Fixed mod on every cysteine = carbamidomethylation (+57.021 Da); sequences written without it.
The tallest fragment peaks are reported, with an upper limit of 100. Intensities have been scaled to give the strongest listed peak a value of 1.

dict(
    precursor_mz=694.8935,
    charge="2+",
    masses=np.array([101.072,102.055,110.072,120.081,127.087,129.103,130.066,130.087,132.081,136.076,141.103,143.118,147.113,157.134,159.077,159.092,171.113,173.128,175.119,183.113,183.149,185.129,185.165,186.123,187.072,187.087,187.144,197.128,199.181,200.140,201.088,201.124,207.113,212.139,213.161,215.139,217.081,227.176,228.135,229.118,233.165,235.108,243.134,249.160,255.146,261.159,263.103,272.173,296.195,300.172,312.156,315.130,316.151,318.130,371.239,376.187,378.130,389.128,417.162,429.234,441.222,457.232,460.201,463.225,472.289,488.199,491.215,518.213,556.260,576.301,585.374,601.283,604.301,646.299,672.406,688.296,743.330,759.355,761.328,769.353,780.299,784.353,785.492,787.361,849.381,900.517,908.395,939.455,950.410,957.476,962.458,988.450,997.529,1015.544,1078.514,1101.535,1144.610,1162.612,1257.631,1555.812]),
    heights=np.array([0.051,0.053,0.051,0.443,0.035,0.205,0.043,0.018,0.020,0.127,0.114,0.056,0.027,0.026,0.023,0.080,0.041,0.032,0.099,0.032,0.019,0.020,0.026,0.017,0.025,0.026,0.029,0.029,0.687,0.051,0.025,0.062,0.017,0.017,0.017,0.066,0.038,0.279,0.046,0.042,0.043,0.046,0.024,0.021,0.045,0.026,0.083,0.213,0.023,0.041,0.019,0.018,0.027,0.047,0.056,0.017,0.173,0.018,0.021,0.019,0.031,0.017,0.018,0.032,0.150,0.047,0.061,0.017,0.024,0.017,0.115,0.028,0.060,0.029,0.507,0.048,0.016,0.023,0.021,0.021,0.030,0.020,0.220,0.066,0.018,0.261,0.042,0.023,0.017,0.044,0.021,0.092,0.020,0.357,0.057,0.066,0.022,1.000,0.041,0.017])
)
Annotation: immonium F 120.081; int(IS-CO) 173.128; y1 175.119; int(IS-H2O) 183.113; int(LT-CO) 187.144; int(VP) 197.128; a2 199.181; int(IS) 201.124; int(LT) 215.139; b2 227.176; int(DI) 229.118; int(IF-CO) 233.165; int(FD-CO) 235.108; y2-NH3 255.146; int(IF) 261.159; int(FD) 263.103; y2 272.173; int(DIS) 316.151; y3 371.239; int(IFD) 376.187; int(FDD) 378.130; int(DISL) 429.234; y4 472.289; int(IFDD) 491.215; a5 576.301; y5 585.374; b5 604.301; y6 672.406; y7 785.492; y8 900.517; y9-H2O 997.529; y9 1015.544; y10-H2O 1144.610; y10 1162.612
Possible peptides:
* LIFDDISLTVPR, probability 99%
PTMs: none
Chemical formula: C64H105N15O19
Theoretical neutral mass: 1387.7711 Da
Intensity explained: 68%
Cleavages seen: 10 of 11
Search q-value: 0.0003
Neutral mass: 1387.772 Da
Residues whose order the peaks leave open: none

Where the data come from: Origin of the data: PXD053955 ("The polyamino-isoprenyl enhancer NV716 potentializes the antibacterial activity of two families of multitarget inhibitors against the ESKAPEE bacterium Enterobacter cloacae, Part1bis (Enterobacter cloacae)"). The biological source of the sample is Enterobacter cloacae. Sample conditions: strain: ATCC 23355; material: cell lysate; extract: streptavidin enrichment of click-labelled proteins. The proteins underwent trypsin digestion. Instrument: Q Exactive Plus. Fragments with a clear isotope pattern were recalculated as singly charged ions.